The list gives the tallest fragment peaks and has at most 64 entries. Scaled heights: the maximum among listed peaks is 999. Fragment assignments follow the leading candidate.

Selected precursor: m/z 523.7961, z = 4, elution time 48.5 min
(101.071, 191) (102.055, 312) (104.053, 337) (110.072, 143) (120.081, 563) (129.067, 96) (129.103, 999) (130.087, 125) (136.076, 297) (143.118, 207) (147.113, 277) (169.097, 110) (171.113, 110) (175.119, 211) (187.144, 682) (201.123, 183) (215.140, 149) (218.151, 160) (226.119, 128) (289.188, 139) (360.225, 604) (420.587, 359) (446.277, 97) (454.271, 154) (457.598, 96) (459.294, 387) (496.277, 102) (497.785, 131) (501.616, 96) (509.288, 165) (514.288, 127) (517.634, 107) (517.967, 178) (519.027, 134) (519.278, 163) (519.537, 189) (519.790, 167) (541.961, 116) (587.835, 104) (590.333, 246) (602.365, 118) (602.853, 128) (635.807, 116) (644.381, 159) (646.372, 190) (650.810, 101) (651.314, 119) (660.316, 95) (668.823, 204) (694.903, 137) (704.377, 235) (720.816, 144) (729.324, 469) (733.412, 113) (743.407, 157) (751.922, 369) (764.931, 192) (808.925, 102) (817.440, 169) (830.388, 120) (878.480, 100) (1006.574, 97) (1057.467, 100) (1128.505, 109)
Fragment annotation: 102.055 is immonium E, 104.053 is immonium M, 129.103 is y1-H2O, 130.087 is y1-NH3, 136.076 is immonium Y, 147.113 is y1, 201.123 is y2-NH3, 218.151 is y2, 289.188 is y3, 360.225 is y4, 454.271 is internal EVKP, 459.294 is y5, 501.616 is b13(3+), 519.537 is precursor-NH3(4+), 519.790 is precursor-NH3(4+) 13C, 587.835 is b10(2+), 590.333 is y6, 644.381 is b11(2+), 694.903 is b12(2+), 704.377 is y7, 743.407 is b13-NH3(2+), 751.922 is b13(2+), 808.925 is b14-NH3(2+), 817.440 is b14(2+), 878.480 is b7, 1006.574 is b8
Candidate: TRKYTEVKPALTNMVAAAK
Assignment confidence: 99%
Modified residues: none; Theoretical neutral mass: 2091.1510 Da; Explained intensity: 49%; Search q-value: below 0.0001; Observed mass: 2091.155 Da

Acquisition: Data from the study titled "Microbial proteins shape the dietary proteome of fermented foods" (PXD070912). Proteolysis was carried out with trypsin. MS2 spectra: HCD, acquired on Orbitrap Exploris 480.